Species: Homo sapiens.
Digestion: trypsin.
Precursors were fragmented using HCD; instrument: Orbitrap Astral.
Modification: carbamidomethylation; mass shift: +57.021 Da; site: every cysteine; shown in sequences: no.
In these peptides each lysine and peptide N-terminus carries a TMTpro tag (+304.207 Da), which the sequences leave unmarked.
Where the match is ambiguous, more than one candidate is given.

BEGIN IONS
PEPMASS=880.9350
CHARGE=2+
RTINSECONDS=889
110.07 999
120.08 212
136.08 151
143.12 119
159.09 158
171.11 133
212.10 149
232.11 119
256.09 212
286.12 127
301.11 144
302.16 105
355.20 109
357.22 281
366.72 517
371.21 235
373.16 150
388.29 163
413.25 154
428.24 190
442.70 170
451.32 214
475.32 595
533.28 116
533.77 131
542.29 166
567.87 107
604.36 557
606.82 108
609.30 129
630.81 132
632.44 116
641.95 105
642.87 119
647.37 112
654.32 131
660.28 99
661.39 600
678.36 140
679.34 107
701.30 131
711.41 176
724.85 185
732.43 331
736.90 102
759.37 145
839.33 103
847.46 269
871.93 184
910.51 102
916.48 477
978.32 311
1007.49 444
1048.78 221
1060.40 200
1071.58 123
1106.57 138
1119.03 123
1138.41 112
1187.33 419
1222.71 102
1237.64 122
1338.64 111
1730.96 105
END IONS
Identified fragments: 475.32: b2+ | 661.39: b3+ | 732.43: b4+ | 847.46: b5+ | 1007.49: b6+ | 1106.57: b7+ | 871.93: precursor-H2O++ | 136.08: Imm-Y | 159.09: Imm-W
Peptide candidates: {"GLWADCVMATGLY": 0.99}
PTMs: only the fixed ones
Share of listed intensity explained: 22%
Backbone bonds with an ion: 6 of 12
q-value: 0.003
Source protein: Claudin-11 (CLDN11, O75508)
Protein's organism: Homo sapiens
Residues the ladder does not order: G1-L2, M8-Y13